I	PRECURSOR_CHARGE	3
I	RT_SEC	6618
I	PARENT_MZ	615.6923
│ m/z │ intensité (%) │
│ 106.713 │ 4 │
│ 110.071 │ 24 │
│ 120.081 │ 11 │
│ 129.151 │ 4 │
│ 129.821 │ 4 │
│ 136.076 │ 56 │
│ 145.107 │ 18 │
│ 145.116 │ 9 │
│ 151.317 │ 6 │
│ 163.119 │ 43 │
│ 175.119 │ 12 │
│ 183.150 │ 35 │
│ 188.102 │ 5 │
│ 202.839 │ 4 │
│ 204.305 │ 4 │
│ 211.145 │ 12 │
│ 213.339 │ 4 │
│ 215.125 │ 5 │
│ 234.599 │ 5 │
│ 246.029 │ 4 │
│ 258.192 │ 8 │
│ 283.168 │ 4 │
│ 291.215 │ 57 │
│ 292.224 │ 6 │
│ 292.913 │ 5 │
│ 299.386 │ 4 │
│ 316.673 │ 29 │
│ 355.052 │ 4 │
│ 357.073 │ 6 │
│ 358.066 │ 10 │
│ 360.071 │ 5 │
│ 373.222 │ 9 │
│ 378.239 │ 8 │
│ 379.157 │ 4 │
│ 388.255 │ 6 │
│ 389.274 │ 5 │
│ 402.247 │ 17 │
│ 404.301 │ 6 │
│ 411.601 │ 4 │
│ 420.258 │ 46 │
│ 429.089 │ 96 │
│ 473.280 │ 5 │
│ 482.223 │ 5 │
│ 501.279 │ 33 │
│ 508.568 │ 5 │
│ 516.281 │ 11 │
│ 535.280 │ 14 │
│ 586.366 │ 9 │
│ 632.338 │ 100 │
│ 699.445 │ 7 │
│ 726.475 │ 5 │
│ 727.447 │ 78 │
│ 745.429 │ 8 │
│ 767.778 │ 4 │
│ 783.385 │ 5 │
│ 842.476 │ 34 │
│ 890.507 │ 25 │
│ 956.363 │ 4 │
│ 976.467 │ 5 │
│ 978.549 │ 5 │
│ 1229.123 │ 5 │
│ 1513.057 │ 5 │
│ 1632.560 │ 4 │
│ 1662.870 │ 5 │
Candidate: (itraq4)-LDQLIYIPLPDEK(itraq4)
Estimated probability: 0.99
Formula: C81[13C]6H141N17[15N]2O24
Mass error: +0.6 ppm
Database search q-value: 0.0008
Precursor neutral mass: 1844.055 Da
Order not fixed by the main ion series: none
Annotation: {"y_1": 291.22, "y_2": 420.26, "y_3": 535.28, "y_4": 632.34, "y_4++": 316.67, "y_5": 745.43, "y_6": 842.48, "b_1": 258.19, "b_2": 373.22, "b_3": 501.28, "b_5": 727.45, "b_6": 890.51, "y_2-H2O": 402.25, "a_3": 473.28, "int(IP-CO)": 183.15, "int(IP)": 211.15, "Imm-Y": 136.08}

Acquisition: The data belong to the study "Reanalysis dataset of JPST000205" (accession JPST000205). Material from Homo sapiens was analysed. Recorded for this sample: strain: HCT116; material: cells; health: colorectal cancer; itraq mix: metastatic clone (116, 117) vs non-metastatic parent clone (114, 115). Digestion was done with trypsin. Data acquired on LTQ Orbitrap Velos.